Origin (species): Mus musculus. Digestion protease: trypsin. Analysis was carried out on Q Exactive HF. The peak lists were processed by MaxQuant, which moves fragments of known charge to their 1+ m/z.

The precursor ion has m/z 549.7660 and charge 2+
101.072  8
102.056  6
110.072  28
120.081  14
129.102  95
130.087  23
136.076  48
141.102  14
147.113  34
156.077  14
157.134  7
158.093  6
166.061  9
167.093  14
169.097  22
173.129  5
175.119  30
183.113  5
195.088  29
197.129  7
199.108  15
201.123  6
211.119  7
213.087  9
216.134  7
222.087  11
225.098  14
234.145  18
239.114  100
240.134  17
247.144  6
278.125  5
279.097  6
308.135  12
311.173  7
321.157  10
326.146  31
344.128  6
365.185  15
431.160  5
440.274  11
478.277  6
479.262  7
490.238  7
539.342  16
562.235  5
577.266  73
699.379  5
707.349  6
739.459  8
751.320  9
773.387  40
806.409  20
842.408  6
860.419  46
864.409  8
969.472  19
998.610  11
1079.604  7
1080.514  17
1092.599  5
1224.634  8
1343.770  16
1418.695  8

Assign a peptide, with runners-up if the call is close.
THSPVPDMSK
Reliability: very strong

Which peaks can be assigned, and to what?
110.072 Imm-H
129.102 y1-18
130.087 y1-17
147.113 y1
197.129 int. PV
211.119 a2
213.087 int. PD
216.134 y2-18
225.098 int. HS
234.145 y2
239.114 b2
308.135 b3-18
326.146 b3
344.128 int. PDM
365.185 y3
431.160 int. PDMS
490.238 y9-18^2
577.266 y5
773.387 y7
842.408 y8-18
860.419 y8